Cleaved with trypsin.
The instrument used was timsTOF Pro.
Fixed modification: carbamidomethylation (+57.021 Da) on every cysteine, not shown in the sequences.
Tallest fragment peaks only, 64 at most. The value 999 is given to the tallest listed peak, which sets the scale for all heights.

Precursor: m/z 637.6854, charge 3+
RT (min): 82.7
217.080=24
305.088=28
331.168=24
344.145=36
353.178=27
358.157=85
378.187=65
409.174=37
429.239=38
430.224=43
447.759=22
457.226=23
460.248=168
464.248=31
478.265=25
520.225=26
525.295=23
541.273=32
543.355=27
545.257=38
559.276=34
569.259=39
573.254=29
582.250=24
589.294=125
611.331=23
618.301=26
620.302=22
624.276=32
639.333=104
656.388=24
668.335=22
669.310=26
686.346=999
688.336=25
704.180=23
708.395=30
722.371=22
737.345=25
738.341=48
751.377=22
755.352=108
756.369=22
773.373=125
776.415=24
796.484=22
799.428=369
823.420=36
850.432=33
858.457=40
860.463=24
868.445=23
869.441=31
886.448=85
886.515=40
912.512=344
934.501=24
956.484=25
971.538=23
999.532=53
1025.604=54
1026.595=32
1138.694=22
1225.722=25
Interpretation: IDEVTQSLLILPEGVER (firm)
Modified residues: none | Mass error: -0.9 ppm | Explained intensity: 68% | Protein: Alpha-2-macroglobulin-like (LOC113048781, A0A6P6K2K7) | Precursor neutral mass: 1910.034 Da | Residues the ladder does not order: I1-E3, T5-Q6, G14-R17
Ions assigned: DEV internal 344.145, b3 358.157, y8-H2O++ 447.759, b4 457.226, y4 460.248, y5 589.294, b6-H2O 668.335, b6-NH3 669.310, b6 686.346, b7-H2O 755.352, b7 773.373, y7 799.428, a8 858.457, b8-H2O 868.445, b8-NH3 869.441, b8 886.448, y8 912.512, a9 971.538, b9 999.532, y9 1025.604, y10 1138.694, b11 1225.722